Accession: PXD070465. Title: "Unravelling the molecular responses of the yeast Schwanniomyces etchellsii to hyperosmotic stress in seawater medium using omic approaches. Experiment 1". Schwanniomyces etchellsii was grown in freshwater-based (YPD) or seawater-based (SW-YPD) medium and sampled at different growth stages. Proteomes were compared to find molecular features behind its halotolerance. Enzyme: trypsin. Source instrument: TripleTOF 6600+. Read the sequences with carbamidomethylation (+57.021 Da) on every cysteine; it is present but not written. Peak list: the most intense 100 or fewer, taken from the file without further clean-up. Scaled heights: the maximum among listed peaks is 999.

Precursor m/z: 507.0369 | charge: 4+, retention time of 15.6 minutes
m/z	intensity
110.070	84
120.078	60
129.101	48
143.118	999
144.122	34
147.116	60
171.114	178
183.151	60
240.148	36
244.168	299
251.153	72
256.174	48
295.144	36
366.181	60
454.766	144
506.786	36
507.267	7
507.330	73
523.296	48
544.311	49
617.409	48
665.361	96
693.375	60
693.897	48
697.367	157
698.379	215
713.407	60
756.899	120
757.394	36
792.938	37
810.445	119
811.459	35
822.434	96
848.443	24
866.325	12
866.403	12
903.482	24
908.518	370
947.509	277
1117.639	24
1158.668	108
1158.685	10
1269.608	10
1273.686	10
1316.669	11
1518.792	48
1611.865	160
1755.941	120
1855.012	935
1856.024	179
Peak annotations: 147.116 -> y1; 244.168 -> y2; 544.311 -> y5; 698.379 -> y7; 811.459 -> y8; 908.518 -> y9; 454.766 -> y9^2; 523.296 -> y10^2; 1158.668 -> y11; 1273.686 -> y12; 1755.941 -> y16; 1855.012 -> y17; 171.114 -> b2; 129.101 -> y1-18; 143.118 -> a2; 251.153 -> int IH; 110.070 -> imm H; 144.122 -> a2+i; 1856.024 -> y17+i
Proposed sequence: GLVRPTQDIHPIGPSNVPK
How sure: 99%
Modifications: none; Calculated mass: 2024.1167 Da; Mass error: +0.9 ppm; Matched intensity: 68%; Bond coverage: 11 of 18; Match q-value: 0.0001; Order not fixed by the main ion series: G1-L2, R4-Q7, G13-P14, S15-V17